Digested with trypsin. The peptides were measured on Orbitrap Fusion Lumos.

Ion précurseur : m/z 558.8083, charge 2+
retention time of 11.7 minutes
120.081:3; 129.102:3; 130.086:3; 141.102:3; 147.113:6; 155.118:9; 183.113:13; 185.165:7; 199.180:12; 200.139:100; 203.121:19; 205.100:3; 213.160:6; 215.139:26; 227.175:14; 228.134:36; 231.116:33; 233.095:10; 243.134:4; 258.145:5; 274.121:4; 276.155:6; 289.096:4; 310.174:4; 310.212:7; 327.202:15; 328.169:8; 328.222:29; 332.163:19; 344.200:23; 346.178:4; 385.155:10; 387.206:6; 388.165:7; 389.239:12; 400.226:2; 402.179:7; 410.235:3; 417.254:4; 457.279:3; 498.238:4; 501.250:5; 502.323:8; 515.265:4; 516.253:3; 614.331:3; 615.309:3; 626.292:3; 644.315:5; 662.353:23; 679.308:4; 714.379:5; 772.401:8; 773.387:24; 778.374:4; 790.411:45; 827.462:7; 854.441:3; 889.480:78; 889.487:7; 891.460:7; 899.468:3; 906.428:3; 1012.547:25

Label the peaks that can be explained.
129.102 y1-H2O, 130.086 y1-NH3, 147.113 y1, 185.165 int(LV-CO), 199.180 int(LL-CO), 200.139 a2, 213.160 int(LV), 215.139 int(LE-CO), 227.175 int(LL), 228.134 b2, 243.134 int(LE), 258.145 y2-H2O, 274.121 int(C(cam)L), 276.155 y2, 289.096 int(QC(cam)), 310.174 b3-NH3, 327.202 b3, 387.206 int(C(cam)LL), 388.165 int(VQC(cam)), 389.239 y3, 402.179 int(QC(cam)L), 501.250 int(LVQC(cam)), 502.323 y4, 515.265 int(QC(cam)LL), 662.353 y5, 772.401 y6-H2O, 773.387 y6-NH3, 790.411 y6, 889.480 y7

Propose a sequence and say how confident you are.
  NLVQC(cam)LLEK	99%

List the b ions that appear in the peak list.
b2 and b3.